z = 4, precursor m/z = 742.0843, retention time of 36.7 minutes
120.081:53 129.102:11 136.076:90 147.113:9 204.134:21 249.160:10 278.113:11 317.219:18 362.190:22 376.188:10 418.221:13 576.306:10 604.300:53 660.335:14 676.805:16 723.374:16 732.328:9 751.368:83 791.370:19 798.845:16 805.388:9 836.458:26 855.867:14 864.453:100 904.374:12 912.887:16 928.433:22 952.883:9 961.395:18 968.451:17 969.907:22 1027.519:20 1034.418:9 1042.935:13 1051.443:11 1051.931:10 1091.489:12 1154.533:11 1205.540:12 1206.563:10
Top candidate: RFNWFLYNNNDEFNYHMNNDLGK
ID confidence: 0.99
Chemical formula: C134H181N37O39S; Error: +1.4 ppm; Matched intensity: 88%; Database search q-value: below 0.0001; From protein: 4Fe-4S ferredoxin iron-sulfur binding domain-containing protein (Celly_1857, F0RCI3); Protein positions: 916-938; Observed mass: 2964.308 Da
Fragment annotation: 864.453 is b6, 136.076 is Y immonium, 751.368 is b5, 604.300 is b4, 120.081 is F immonium, 836.458 is a6, 928.433 is y8, 969.907 is y16^2, 204.134 is y2, 1027.519 is b7, 791.370 is y7, 317.219 is y3, 961.395 is y16-NH3^2, 912.887 is y15^2, 723.374 is a5, 676.805 is y11^2, 798.845 is y13^2, 855.867 is y14^2, 660.335 is y6, 1042.935 is y17-NH3^2, 418.221 is b3, 904.374 is y15-NH3^2, 1091.489 is y9, 1205.540 is y10, 1051.443 is y17^2, 129.102 is y1-H2O, 278.113 is int YN, 376.188 is b5^2, 576.306 is a4, 147.113 is y1, 732.328 is y12-H2O^2

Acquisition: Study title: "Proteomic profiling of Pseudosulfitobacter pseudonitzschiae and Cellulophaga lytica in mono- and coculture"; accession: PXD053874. The study covers Cellulophaga lytica and Pseudosulfitobacter pseudonitzschiae. Sample conditions: material: cells from agar colonies; medium: RMAR agar (1.2% agar). Digestion was done with trypsin. For these measurements the instrument was Orbitrap Exploris 480 and fragmentation was done by HCD.